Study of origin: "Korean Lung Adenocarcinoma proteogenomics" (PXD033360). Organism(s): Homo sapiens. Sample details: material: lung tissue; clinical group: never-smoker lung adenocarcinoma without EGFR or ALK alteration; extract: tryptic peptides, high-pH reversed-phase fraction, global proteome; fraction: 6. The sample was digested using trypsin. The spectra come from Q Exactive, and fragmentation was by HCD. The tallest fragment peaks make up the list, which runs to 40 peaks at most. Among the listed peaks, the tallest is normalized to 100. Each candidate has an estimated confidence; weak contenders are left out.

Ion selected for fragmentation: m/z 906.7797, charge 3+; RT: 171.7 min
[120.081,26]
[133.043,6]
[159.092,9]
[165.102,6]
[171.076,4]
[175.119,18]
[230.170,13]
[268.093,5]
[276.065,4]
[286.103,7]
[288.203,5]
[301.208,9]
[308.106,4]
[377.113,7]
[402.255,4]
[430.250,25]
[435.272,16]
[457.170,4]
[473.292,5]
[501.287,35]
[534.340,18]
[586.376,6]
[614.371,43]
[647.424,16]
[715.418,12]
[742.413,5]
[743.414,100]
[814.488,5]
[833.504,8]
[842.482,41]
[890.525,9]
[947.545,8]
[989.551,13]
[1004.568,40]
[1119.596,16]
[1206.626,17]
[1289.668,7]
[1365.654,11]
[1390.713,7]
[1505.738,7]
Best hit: (+229.16)-AEALEVFC(+57.02)DM(+15.99)TSDGGGWIVFLR, strong
Mods: a TMT 6/10/11-plex tag on the N-terminus, carbamidomethylation on C8 and oxidation on M10; Explained intensity: 92%; Backbone bonds with an ion: 18 of 21; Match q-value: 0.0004; Protein: Tenascin (TNC, P24821); Location: 2007-2028; Order taken from the database: C8-T11
Labelled peaks:
120.08	imm(F)
133.04	imm(C(cam))
159.09	imm(W)
175.12	y1
230.17	whole tag
276.07	int C(+57.02)D
288.20	y2
301.21	b1
308.11	int FC(+57.02)
402.26	a2
430.25	b2
435.27	y3
473.29	a3
501.29	b3
534.34	y4
586.38	a4
614.37	b4
647.42	y5
715.42	a5
743.41	b5
814.49	a6
833.50	y6
842.48	b6
890.53	y7
947.55	y8
989.55	b7
1004.57	y9
1119.60	y10
1206.63	y11
1289.67	y12-H2O
1390.71	y13-CH4SO
1505.74	y14-CH4SO